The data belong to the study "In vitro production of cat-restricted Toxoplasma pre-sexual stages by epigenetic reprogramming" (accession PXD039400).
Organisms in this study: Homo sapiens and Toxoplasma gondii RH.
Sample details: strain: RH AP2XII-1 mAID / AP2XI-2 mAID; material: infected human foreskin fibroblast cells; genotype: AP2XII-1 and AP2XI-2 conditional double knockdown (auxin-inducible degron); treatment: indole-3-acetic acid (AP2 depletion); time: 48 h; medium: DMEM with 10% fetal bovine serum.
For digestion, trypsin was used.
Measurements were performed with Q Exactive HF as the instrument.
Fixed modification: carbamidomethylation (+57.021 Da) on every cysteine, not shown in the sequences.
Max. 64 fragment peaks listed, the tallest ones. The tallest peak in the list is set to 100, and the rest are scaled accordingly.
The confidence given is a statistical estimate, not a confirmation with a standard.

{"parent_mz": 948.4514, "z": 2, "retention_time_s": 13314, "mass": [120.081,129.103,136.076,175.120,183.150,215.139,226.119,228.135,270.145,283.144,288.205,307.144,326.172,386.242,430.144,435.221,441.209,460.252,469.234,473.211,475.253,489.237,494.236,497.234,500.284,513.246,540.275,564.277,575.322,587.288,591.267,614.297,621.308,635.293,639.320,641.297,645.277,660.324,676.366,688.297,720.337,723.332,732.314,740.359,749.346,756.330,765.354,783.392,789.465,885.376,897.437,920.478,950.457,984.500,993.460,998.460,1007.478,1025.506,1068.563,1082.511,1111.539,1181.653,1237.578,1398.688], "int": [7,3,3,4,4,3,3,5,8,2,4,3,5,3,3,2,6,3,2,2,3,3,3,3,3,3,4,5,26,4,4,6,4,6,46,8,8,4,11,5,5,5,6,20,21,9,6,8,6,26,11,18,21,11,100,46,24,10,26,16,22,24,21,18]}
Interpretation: TSVFAGDSFMLTPTM[Oxidation]FK
Chance of being right: 90%
Modifications: oxidation on M15
Mass error: +2.0 ppm
Explained intensity: 22%
Bonds covered: 6 of 16
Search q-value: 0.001
Order taken from the database: T1-F4, A5-S8, M10-L11, P13-T14, M15-K17
Peak assignments: 639.320 = y5 | 575.322 = y5-CH4SO | 740.359 = y6 | 984.500 = y8 | 676.366 = y6-CH4SO | 270.145 = b3-H2O | 120.081 = F immonium | 765.354 = b8 | 441.209 = y3 | 723.332 = y6-NH3 | 621.308 = y5-H2O | 129.103 = y1-H2O | 435.221 = b4